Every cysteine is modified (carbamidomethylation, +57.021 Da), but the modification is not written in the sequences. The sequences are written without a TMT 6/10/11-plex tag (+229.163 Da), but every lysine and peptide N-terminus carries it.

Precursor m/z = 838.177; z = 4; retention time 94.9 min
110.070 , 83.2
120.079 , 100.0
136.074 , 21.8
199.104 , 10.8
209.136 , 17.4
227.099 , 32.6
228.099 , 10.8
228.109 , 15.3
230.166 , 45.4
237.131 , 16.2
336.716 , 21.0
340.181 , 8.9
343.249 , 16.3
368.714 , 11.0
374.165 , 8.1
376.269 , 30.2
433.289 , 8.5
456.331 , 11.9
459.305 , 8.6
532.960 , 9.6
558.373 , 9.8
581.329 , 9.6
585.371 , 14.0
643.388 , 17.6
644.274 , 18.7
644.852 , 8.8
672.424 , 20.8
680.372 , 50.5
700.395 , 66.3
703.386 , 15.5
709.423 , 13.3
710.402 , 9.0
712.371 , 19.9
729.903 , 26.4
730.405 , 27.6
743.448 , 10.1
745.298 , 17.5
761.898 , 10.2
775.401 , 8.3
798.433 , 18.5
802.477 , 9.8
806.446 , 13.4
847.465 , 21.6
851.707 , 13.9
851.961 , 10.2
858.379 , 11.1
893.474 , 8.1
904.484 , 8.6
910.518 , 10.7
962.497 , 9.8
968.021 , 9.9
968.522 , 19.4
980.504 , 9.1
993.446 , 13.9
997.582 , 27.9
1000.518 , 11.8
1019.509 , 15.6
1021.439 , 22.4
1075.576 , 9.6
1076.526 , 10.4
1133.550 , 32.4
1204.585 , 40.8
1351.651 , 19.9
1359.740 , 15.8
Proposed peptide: LLEDFGDGGAFPEIHVAQYPLDM(+15.99)GRK
Posterior probability: 99%
Also possible: n/a
PTMs: oxidation on M23
Calculated monoisotopic mass: 3348.7218 Da
Bond coverage: 15 of 25
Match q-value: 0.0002
Measured neutral mass: 3348.679 Da
Labelled peaks: {"376.269": "y_1", "368.714": "y_4 2+", "712.371": "y_10 2+", "761.898": "y_11 2+", "343.249": "b_1", "456.331": "b_2", "585.371": "b_3", "700.395": "b_4", "847.465": "b_5", "904.484": "b_6", "1019.509": "b_7", "1076.526": "b_8", "1133.550": "b_9", "1204.585": "b_10", "1351.651": "b_11", "672.424": "y_4-CH4SO", "336.716": "y_4-CH4SO 2+", "997.582": "y_7-CH4SO", "1359.740": "y_10-CH4SO", "680.372": "y_10-CH4SO 2+", "729.903": "y_11-CH4SO 2+", "199.104": "internal PE-CO", "209.136": "internal HV-CO", "227.099": "internal PE", "237.131": "internal HV", "340.181": "internal PEI", "374.165": "internal FPE", "110.070": "immonium H", "120.079": "immonium F", "136.074": "immonium Y", "230.166": "intact tag", "730.405": "y_11-CH4SO 2+ 13C"}

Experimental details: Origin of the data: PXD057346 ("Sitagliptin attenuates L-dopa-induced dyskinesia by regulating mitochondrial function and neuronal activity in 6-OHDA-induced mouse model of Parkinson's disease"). The specimen is from Mus musculus. Sample conditions: run type: fraction series; material: striatum; mixed conditions: vehicle + L-dopa and sitagliptin + L-dopa; fraction: fraction 03. Peptides were generated by digestion with trypsin. Instrument: Orbitrap Exploris 240; fragmentation: HCD.